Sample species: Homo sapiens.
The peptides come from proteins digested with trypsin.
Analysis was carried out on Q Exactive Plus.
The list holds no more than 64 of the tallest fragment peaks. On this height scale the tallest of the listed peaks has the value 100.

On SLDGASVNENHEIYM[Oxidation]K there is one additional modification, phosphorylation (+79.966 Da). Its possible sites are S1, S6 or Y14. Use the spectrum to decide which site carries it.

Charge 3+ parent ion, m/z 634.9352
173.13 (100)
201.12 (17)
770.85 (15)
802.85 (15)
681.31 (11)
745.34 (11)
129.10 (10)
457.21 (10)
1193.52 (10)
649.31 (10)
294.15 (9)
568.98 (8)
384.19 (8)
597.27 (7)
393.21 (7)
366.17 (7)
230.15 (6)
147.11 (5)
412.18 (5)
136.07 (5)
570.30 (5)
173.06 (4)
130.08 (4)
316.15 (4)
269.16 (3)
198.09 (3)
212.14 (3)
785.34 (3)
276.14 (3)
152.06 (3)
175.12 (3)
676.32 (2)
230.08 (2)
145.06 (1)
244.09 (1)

b2+ at 201.12 and b3+ at 316.15 can be matched with the modification on S6, but not with it on S1. Agreement with y3+ at 457.21, y9++ at 597.27 and y9+ at 1193.52 is found for S6 but not for Y14. The modification resides on S6; written in full, SLDGAS[Phospho]VNENHEIYM[Oxidation]K.

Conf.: 99%
Fragment matches: a2+ = 173.13, b2+ = 201.12, y14-H3PO4++ = 802.85, y11-H3PO4++ = 681.31, y13-H3PO4++ = 745.34, y1-H2O+ = 129.10, y3+ = 457.21, y9+ = 1193.52, y2+ = 294.15, y9++ = 597.27, y3-CH4SO+ = 393.21, y2-CH4SO+ = 230.15, y1+ = 147.11, y4+ = 570.30, int DG = 173.06, y1-NH3+ = 130.08, b3+ = 316.15, y2-H2O+ = 276.14, int DG-CO = 145.06, int NE = 244.09